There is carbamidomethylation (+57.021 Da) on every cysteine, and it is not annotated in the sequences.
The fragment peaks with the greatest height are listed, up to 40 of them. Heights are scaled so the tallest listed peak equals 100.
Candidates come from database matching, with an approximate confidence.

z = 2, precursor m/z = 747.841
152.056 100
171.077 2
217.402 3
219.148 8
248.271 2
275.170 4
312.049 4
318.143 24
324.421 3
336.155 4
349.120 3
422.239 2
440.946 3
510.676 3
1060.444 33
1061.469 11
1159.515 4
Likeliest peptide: STFVGSDSEYFQK, 90%
Modified residues: none
Monoisotopic mass: 1493.6674 Da
Share of listed intensity explained: 35%
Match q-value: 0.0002
Source protein: Vacuolar protein-sorting-associated protein 36 (vps-36, Q19519)
Observed mass: 1493.667 Da
Stretches of unproven order: S1-F3, G5-Y10, Q12-K13
Ion assignments: [(171.077, "b2-H2O"), (275.170, "y2"), (318.143, "b3-H2O"), (336.155, "b3"), (422.239, "y3"), (1060.444, "y9"), (1159.515, "y10")]

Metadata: The sample comes from Caenorhabditis elegans. The sample: material: whole worm lysate, RNA bait pulldown; time: gravid adult; medium: NGM plates with E. coli HB101. The peptides come from proteins digested with trypsin. The measurements were made on Q Exactive. Note that fragments of known charge are reported as if singly charged.